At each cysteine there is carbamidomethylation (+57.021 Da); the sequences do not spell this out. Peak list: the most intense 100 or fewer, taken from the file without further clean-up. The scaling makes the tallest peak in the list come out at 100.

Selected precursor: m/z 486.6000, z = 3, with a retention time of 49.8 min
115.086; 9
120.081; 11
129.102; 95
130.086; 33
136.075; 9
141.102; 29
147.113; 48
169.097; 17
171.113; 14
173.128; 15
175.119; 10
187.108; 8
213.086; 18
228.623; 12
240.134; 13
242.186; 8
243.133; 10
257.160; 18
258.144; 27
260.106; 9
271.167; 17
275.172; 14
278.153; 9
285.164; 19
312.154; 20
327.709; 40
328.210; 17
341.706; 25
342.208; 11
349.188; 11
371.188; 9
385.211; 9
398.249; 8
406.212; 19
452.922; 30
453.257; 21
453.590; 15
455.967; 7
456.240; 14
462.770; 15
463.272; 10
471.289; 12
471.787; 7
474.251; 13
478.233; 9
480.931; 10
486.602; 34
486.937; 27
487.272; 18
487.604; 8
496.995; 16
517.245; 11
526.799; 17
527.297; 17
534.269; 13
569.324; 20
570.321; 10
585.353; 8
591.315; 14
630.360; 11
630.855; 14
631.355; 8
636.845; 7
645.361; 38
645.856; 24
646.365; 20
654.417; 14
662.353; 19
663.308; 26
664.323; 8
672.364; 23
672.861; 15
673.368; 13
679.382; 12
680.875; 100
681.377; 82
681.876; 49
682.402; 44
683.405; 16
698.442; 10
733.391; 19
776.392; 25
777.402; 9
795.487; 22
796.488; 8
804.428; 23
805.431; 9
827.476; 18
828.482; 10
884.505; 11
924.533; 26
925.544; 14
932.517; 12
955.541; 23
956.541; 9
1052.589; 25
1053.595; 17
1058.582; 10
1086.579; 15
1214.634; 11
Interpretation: PAMRLILEQMQK, probability 90%
Chemical formula: C63H112N18O17S2 | Calculated monoisotopic mass: 1456.7894 Da | Protein: Stress-induced-phosphoprotein 1 (STIP1, P31948) | Residues: 502-513 | Species: Homo sapiens | Observed mass: 1456.778 Da | Order not shown by the fragments: M3-R4
Ion assignments: 147.11: y1; 275.17: y2; 406.21: y3; 534.27: y4; 663.31: y5; 776.39: y6; 645.36: y10²⁺; 680.88: y11²⁺; 169.10: b2; 456.24: b4; 228.62: b4²⁺; 569.32: b5; 285.16: b5²⁺; 682.40: b6; 341.71: b6²⁺; 795.49: b7; 398.25: b7²⁺; 924.53: b8; 462.77: b8²⁺; 1052.59: b9; 526.80: b9²⁺; 129.10: y1-H2O; 130.09: y1-NH3; 257.16: y2-H2O; 258.14: y2-NH3; 517.25: y4-NH3; 636.85: y10-NH3²⁺; 672.36: y11-NH3²⁺; 141.10: a2; 480.93: p-NH3³⁺; 486.60: p³⁺; 243.13: internal-LE; 260.11: internal-QM; 342.21: b6²⁺ isotope; 463.27: b8²⁺ isotope; 486.94: p³⁺ isotope; 487.27: p³⁺ 2nd isotope; 487.60: p³⁺ 3rd isotope; 527.30: b9²⁺ isotope; 672.86: y11-NH3²⁺ isotope; 673.37: y11-NH3²⁺ 2nd isotope; 681.38: y11²⁺ isotope; 681.88: y11²⁺ 2nd isotope; 683.41: b6 isotope; 777.40: y6 isotope; 796.49: b7 isotope; 925.54: b8 isotope; 1053.60: b9 isotope

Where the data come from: Biological source: Homo sapiens. Ion dissociation was performed by HCD.